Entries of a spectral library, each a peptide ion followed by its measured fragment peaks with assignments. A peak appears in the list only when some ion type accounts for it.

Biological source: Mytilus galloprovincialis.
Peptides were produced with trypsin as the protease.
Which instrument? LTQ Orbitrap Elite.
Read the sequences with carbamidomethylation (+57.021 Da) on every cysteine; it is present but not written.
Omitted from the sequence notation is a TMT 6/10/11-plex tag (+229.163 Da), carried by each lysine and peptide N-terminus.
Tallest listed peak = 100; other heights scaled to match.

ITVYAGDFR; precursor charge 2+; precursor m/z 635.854
120.08 24 Imm-F
136.08 15 Imm-Y
158.09 8 y1-NH3
175.12 26 y1
230.17 69 whole tag
305.16 14 y2-NH3
315.26 19 a1
322.19 100 y2
343.25 20 b1
364.19 5 int TVY
407.16 3 int YAGD
416.31 4 a2
444.30 20 b2
477.21 5 y4-NH3
494.24 3 y4
515.38 3 a3
525.36 3 b3-H2O
543.37 21 b3
678.44 4 a4
706.43 18 b4
728.34 8 y6
777.47 8 b5
827.41 7 y7
834.50 3 b6
911.42 3 y8-NH3
928.45 25 y8
949.52 31 b7
P(correct): 0.99

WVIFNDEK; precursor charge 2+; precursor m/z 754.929
120.08 5 Imm-F
159.09 2 Imm-W
230.17 100 whole tag
376.28 14 y1
388.25 16 a1
416.25 48 b1
487.32 10 a2
505.32 19 y2
515.32 39 b2
600.40 2 a3
620.34 4 y3
628.40 18 b3
734.38 14 y4
775.47 8 b4
881.46 29 y5
889.51 3 b5
994.54 26 y6
1004.54 8 b6
1076.58 2 y7-NH3
1093.61 15 y7
P(correct): 0.99

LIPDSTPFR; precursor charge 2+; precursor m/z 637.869
120.08 23 Imm-F
158.09 11 y1-NH3
175.12 74 y1
230.17 100 whole tag
305.16 12 y2-NH3
315.26 44 a1
343.25 71 b1
402.21 36 y3-NH3
419.24 10 y3
456.34 21 b2
503.26 6 y4-NH3
607.32 54 y5
668.42 15 b4
755.45 12 b5
802.37 8 y7-NH3
819.40 42 y7
932.48 10 y8
P(correct): 0.99

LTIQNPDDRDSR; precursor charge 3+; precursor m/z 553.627
101.07 18 Imm-Q
112.09 7 Imm-R-NH3
175.12 30 y1
187.14 9 int TI-CO
215.14 8 int TI
230.17 45 whole tag
243.11 7 int QN
245.12 6 y2-NH3
262.15 100 y2
315.26 10 a1
343.25 19 b1
360.15 5 y3-NH3
377.18 10 y3
387.16 9 int DDR
426.29 10 b2-H2O
444.30 60 b2
516.25 17 y4-NH3
557.39 28 b3
631.28 14 y5-NH3
648.30 12 y5
657.45 7 a4
685.44 19 b4
746.30 19 y6-NH3
799.49 13 b5
843.35 43 y7-NH3
1011.57 10 b7
1084.47 9 y9-H2O
1085.46 15 y9-NH3
P(correct): 0.99

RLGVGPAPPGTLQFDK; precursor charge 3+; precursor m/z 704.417
120.08 11 Imm-F
230.17 45 whole tag
376.28 34 y1
491.30 16 y2
638.37 26 y3
695.44 13 b5-NH3
712.47 16 b5
749.40 10 y4-NH3
766.43 23 y4
852.56 100 a7
880.56 31 b7
1037.59 12 y7
1134.64 22 y8
P(correct): 0.99

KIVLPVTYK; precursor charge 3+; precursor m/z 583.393
136.08 13 Imm-Y
230.17 100 whole tag
376.28 28 y1
456.83 5 b4++
539.34 18 y2
587.43 20 b1
640.39 49 y3
672.52 7 a2
700.51 11 b2
739.45 13 y4
799.58 21 b3
836.51 68 y5
912.66 12 b4
949.59 8 y6
P(correct): 0.99